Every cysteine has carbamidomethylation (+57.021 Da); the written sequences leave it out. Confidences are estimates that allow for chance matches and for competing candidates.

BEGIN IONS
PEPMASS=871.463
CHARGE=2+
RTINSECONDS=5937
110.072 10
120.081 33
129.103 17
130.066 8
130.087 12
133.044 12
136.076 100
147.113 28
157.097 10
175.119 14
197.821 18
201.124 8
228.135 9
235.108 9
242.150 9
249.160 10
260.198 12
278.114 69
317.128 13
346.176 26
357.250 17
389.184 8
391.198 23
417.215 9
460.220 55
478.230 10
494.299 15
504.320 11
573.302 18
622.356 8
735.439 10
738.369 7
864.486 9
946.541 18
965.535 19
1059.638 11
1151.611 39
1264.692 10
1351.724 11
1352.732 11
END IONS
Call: (+43.01)-AYLSIWTELQAYIK (0.99)
Modifications: carbamylation on the N-terminus | Explained intensity: 67% | Backbone bonds with an ion: 11 of 13 | Organism: Homo sapiens | Precursor neutral mass: 1740.911 Da
Peak identities: 136.076 imm(Y), 278.114 b2+, 460.220 b4-H2O+, 1151.611 y9+, 147.113 y1+, 391.198 b3+, 965.535 y8+, 573.302 b5-H2O+, 129.103 y1-H2O+, 494.299 y4+, 260.198 y2+, 130.087 y1-NH3+, 1352.732 y11+ isotope, 1351.724 y11+, 735.439 y6+, 478.230 b4+, 1264.692 y10+, 242.150 int. LQ, 235.108 int. AY, 864.486 y7+, 622.356 y5+, 201.124 int. LS

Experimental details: The origin of the sample is Homo sapiens. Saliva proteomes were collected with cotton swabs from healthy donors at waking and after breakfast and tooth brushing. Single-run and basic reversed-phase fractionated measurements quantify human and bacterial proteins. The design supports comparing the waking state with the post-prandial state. Sample details: material: saliva; clinical group: healthy; fraction: 1. Digestion was done with trypsin. Ion dissociation was performed by HCD.